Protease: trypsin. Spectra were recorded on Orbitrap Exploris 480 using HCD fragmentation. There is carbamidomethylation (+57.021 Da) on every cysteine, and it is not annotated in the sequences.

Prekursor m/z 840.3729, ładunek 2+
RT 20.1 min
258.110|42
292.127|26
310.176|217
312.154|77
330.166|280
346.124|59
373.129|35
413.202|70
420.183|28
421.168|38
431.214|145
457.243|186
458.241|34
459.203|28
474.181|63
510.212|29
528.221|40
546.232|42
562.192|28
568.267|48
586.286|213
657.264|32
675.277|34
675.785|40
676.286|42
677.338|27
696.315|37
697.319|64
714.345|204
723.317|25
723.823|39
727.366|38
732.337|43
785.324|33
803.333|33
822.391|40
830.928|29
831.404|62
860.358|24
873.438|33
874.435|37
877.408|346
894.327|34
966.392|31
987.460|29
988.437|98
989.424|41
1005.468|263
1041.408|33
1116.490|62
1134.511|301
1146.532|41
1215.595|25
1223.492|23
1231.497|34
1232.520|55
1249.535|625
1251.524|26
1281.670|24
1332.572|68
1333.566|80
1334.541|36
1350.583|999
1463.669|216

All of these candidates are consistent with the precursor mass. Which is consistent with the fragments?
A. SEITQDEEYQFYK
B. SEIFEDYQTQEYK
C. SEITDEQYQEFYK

Final answer: C, SEITDEQYQEFYK.

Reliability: very strong
Peak annotations:
258.110: internal EQ
292.127: internal QY
310.176: y2
312.154: b3-H2O
330.166: b3
346.124: internal TDE
413.202: b4-H2O
421.168: internal EQY
431.214: b4
457.243: y3
474.181: internal TDEQ
586.286: y4
675.277: b6
697.319: y5-NH3
714.345: y5
723.823: y11-NH3 2+
732.337: y11 2+
785.324: b7-H2O
803.333: b7
877.408: y6
987.460: y7-H2O
988.437: y7-NH3
1005.468: y7
1116.490: y8-H2O
1134.511: y8
1232.520: y9-NH3
1249.535: y9
1332.572: y10-H2O
1333.566: y10-NH3
1350.583: y10
1463.669: y11